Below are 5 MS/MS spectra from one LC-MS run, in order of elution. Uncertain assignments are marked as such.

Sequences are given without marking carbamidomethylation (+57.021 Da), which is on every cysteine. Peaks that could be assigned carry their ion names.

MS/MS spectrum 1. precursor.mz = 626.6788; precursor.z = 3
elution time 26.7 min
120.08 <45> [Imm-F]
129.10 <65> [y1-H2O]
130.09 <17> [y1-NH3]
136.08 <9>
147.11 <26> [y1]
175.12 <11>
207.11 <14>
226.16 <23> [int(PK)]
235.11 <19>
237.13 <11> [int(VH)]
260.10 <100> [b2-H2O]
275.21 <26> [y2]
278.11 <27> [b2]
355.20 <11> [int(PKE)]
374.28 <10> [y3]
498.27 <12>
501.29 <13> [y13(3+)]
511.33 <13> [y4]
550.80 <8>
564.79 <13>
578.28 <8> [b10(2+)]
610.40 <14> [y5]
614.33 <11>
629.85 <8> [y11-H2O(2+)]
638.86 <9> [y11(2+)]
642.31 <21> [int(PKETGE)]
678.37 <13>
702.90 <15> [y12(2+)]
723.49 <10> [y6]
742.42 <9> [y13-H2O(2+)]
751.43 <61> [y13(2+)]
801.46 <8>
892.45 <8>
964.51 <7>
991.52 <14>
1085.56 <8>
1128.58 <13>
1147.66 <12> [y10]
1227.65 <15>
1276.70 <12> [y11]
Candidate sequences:
  [Carbamyl]-SFVPKETGEHLVHVKK (prob. 99%)
Molecular formula: C85H136N24O24

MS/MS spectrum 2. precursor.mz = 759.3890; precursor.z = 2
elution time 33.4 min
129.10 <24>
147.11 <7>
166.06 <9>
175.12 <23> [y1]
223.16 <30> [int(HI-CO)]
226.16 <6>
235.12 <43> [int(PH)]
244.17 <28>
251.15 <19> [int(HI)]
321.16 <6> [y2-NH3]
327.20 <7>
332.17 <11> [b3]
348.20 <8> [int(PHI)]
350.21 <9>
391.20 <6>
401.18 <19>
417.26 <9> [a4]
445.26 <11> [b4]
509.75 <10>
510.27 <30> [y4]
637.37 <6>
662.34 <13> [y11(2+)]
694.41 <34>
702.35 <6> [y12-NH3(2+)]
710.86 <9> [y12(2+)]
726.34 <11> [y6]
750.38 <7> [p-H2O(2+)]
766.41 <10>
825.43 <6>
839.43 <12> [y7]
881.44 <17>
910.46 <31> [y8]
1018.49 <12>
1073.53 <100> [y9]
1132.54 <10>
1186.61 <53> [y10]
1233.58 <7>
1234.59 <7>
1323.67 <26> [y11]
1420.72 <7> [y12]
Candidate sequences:
  PPHIYAITDTAYR (prob. 99%)
Molecular formula: C70H104N18O20

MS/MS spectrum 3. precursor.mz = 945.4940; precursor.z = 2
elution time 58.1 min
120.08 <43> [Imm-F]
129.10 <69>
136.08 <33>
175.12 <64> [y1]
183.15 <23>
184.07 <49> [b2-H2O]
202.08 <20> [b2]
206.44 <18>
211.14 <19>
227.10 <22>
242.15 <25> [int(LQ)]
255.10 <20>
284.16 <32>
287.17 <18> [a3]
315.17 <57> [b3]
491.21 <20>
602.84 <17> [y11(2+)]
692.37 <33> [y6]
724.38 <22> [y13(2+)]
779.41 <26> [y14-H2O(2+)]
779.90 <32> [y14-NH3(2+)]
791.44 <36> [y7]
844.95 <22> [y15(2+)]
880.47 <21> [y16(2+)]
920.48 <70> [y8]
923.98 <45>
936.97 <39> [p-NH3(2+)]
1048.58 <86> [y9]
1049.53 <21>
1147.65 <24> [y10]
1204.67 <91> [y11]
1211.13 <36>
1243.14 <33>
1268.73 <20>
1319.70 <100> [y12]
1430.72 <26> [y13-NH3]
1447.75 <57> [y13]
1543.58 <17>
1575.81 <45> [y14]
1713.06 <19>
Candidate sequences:
  [Carbamyl]-SALQQDGVKEVFAEAVR (prob. 99%)
Molecular formula: C81H132N24O28

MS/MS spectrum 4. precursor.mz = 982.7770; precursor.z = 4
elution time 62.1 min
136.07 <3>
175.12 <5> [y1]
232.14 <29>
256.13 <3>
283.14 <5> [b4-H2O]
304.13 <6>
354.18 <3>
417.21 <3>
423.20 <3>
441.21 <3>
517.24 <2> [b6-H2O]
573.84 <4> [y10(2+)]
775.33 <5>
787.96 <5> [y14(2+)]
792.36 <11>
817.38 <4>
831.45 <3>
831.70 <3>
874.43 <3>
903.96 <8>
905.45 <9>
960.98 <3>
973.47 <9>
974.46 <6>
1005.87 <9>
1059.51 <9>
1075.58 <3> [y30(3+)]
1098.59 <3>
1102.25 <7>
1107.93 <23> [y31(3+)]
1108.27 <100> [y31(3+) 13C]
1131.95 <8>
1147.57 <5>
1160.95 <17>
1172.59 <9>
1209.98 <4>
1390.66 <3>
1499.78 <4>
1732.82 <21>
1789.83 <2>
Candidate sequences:
  AAASFSAPPIPSRPGPQSVFANSDLFPAPPQIPSRPVR with an M+1 precursor (prob. 55%)

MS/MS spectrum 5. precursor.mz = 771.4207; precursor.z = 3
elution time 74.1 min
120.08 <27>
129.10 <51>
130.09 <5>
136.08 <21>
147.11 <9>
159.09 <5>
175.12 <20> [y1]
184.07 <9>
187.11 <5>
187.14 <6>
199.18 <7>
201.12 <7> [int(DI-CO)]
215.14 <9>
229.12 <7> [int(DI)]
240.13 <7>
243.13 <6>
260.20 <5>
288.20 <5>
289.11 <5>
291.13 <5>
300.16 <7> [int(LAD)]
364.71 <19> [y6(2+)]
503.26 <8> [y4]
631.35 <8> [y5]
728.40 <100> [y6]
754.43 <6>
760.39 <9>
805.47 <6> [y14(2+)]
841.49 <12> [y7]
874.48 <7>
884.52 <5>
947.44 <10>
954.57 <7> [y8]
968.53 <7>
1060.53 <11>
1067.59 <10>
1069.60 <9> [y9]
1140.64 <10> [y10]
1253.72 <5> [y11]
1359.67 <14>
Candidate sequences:
  [Acetyl]-SASSTNLKDILADLIPKEQAR (prob. 99%)
Molecular formula: C99H170N28O35

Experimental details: Species of origin: Homo sapiens. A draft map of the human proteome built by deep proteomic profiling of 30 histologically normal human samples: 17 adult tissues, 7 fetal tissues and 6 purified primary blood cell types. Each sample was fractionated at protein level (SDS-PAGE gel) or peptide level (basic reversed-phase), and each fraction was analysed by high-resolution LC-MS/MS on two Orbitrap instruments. Conditions of this sample: clinical group: histologically normal; time: adult; material: natural killer cells; extract: basic reversed-phase peptide fractionation; method: basic reversed-phase fractionation, LTQ Orbitrap Elite; fraction: 12. The fragmentation method was HCD.